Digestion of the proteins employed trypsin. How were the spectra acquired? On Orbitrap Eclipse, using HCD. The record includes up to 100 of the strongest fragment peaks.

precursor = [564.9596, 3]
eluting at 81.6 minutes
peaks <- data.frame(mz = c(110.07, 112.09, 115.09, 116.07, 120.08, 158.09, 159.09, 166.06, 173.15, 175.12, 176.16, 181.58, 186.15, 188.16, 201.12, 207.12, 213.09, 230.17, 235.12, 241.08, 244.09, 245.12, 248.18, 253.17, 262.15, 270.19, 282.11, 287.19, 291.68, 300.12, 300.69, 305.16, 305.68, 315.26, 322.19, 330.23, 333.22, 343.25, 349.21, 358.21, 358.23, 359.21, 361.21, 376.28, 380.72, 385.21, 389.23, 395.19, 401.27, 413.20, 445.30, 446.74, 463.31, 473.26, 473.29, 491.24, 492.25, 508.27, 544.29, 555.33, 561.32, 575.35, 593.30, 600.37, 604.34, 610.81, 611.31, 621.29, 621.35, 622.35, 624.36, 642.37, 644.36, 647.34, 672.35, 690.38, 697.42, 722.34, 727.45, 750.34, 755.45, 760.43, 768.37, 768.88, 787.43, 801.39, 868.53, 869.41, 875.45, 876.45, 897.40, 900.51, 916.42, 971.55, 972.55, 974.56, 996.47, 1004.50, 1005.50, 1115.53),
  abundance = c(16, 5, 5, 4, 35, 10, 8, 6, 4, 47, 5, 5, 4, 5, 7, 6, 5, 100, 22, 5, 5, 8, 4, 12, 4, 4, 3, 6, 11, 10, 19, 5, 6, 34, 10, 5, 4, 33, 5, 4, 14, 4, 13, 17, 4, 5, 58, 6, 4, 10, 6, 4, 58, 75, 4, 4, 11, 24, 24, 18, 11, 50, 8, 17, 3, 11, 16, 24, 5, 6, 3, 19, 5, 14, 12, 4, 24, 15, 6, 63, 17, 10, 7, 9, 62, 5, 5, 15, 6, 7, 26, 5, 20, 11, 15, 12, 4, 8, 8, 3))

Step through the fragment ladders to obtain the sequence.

Taking the precursor at m/z 564.9596 with its charge of 3+, we get a neutral mass of 1691.857 Da.

The y ions, taken from the C-terminus, build up from water plus a proton (19.018):
y1 175.12: +156.10 = R
y2 322.19: +147.07 = F
y3 508.27: +186.08 = W
What is left from the last y ion to MH+: 1184.59 = an unassigned stretch

b series, read from the N-terminus, beginning at a proton (1.007):
b1 287.19: +286.18 = G with the terminal +229.16
b2 358.23: +71.04 = A
b3 473.26: +115.03 = D
b4 544.29: +71.03 = A
b5 672.35: +128.06 = Q
b6 801.39: +129.04 = E
b7 916.42: +115.03 = D

The complement of y 508.27 lies 269.18 from b 916.42: possibly L/I + R (order not shown)

These singly charged ions give only part of the sequence: [+229.1629]-GADAQED<269.18>WFR.

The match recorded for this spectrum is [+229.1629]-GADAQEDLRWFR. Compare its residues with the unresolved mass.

269.18 Da is LR, whose residues add up to 269.185.
Its calculated mass is 1691.858 Da, and the precursor gives 1691.857.

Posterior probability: 0.99
Annotated peaks: y1 175.12, y2 322.19, y3 508.27, y5 2+ 389.23, y6 2+ 446.74, y9 2+ 610.81, b1 287.19, b2 358.23, b3 473.26, b4 544.29, b5 672.35, b6 801.39, b7 916.42, b9 2+ 593.30, y1-NH3 158.09, y2-NH3 305.16, y3-NH3 491.24, y4-NH3 647.34, y5-NH3 760.43, y5-NH3 2+ 380.72, y6-NH3 875.45, y7-NH3 1004.50, a2 330.23, a5 644.36, imm R-NH3 112.09, imm F 120.08, imm W 159.09, whole tag 230.17, y9 2+ isotope 611.31, y6-NH3 isotope 876.45, y7-NH3 isotope 1005.50
Another precursor seems to contribute: [+229.1629]-MMEEFVPHSK[+229.1629], 3+, precursor 564.97. Ions: y1 376.28, y2 463.31, b2 492.25, y3 600.37, b3 621.29, y4 697.42, b4 750.34, b5 897.40, b6 996.47